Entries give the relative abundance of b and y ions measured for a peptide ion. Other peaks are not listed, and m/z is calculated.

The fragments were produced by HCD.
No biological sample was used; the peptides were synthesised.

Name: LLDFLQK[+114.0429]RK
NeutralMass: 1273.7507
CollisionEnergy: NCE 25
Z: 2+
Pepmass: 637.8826
m/z (Th)	Rel. Int. [%]	ion
147.113	7	y1
227.175	22	b2
303.214	10	y2
342.202	33	b3
467.285	98	y6++
489.271	18	b4
524.799	100	y7++
545.352	17	y3
564.830	12	b8++
581.341	68	y8++
602.355	10	b5
673.410	49	y4
730.413	5	b6
786.494	33	y5
933.563	21	y6
972.551	5	b7
1048.590	75	y7
1128.652	7	b8
$$$$

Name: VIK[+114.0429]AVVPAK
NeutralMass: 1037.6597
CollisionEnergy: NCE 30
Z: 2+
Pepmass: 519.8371
m/z (Th)	Rel. Int. [%]	ion
147.113	42	y1
213.160	18	b2
218.150	10	y2
315.203	100	y3
413.761	36	y7++
414.271	35	y4
455.298	16	b3
470.303	42	y8++
513.340	21	y5
584.377	53	y6
625.403	11	b5
724.472	21	b6
826.515	77	y7
$$$$

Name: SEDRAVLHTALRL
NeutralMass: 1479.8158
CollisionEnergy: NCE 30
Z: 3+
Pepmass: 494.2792
m/z (Th)	Rel. Int. [%]	ion
132.102	21	y1
217.082	6	b2
280.127	2	b5++
288.203	2	y2
329.661	4	b6++
355.719	30	y6++
401.287	9	y3
412.261	2	y7++
454.733	26	b8++
472.324	38	y4
505.257	13	b9++
559.247	9	b5
573.372	100	y5
575.364	2	y10++
632.878	2	y11++
658.315	38	b6
710.431	23	y6
771.400	87	b7
$$$$

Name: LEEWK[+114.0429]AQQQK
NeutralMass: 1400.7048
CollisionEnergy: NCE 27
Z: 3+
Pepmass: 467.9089
m/z (Th)	Rel. Int. [%]	ion
147.113	40	y1
243.134	80	b2
275.171	9	y2
372.177	24	b3
403.230	22	y3
422.735	27	y6++
436.219	9	b6++
515.775	49	y7++
531.289	35	y4
558.256	24	b4
580.296	25	y8++
602.326	100	y5
844.464	22	y6
1030.543	8	y7
$$$$

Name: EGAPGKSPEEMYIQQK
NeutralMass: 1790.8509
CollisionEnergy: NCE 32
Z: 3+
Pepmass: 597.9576
m/z (Th)	Rel. Int. [%]	ion
147.113	17	y1
187.071	60	b2
258.108	20	b3
258.661	2	y4++
275.171	28	y2
340.192	10	y5++
403.230	42	y3
405.713	5	y6++
516.314	72	y4
557.248	1	b11++
583.282	12	y9++
626.798	6	y10++
627.310	6	b7
679.377	99	y5
690.845	9	y11++
695.321	3	b13++
719.356	22	y12++
724.362	2	b8
767.882	100	y13++
803.401	6	y14++
810.418	48	y6
831.911	3	y15++
853.405	4	b9
939.460	30	y7
982.448	6	b10
1068.503	6	y8
1113.488	2	b11
1165.556	38	y9
1252.588	19	y10
1276.551	1	b12
1389.635	2	b13
1437.704	1	y12
$$$$